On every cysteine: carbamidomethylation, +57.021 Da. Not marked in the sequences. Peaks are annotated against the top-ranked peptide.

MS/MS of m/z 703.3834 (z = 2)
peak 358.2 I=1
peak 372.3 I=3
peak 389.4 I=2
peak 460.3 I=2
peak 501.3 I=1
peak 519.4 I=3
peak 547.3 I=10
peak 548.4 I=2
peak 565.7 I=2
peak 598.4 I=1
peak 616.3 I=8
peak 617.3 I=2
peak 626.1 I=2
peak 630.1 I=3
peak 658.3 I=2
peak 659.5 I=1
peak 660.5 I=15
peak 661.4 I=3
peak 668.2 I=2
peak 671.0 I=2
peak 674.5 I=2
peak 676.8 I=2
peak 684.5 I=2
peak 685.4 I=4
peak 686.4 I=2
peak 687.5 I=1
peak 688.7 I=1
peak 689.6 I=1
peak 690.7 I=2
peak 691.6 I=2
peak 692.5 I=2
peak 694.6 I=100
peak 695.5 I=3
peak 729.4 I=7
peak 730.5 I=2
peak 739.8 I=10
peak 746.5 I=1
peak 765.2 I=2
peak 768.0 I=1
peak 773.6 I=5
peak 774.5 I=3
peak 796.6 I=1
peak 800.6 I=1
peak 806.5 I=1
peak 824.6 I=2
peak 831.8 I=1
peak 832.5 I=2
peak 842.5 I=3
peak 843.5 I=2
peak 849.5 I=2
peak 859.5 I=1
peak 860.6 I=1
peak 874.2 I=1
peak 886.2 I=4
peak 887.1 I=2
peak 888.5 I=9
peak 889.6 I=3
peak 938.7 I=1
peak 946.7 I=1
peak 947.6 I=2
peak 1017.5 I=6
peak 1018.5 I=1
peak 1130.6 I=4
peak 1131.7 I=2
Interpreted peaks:
  372.3 b3-NH3
  460.3 y4
  547.3 y5
  548.4 y5 isotope
  616.3 b5-NH3
  617.3 b5-NH3 isotope
  660.5 y6
  661.4 y6 isotope
  694.6 p-H2O 2+
  729.4 b6-NH3
  730.5 b6-NH3 isotope
  773.6 y7
  774.5 y7 isotope
  842.5 b7-NH3
  843.5 b7-NH3 isotope
  888.5 y8
  889.6 y8 isotope
  1017.5 y9
  1018.5 y9 isotope
  1130.6 y10
  1131.7 y10 isotope
Call: QFLEDIISDVVK
Estimated probability: 0.99
Modifications: none; Chemical formula: C64H104N14O21; Error: +1.6 ppm; Explained intensity: 68%; Bond coverage: 7 of 11; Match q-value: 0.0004

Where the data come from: Sample source (organism): Magallana gigas. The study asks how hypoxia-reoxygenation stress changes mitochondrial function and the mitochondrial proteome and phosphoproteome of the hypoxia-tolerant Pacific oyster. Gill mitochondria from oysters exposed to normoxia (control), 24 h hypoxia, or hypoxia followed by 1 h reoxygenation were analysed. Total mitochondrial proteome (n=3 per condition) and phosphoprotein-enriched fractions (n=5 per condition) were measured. Digestion enzyme: trypsin. Fragment tolerance: 0.5 m/z.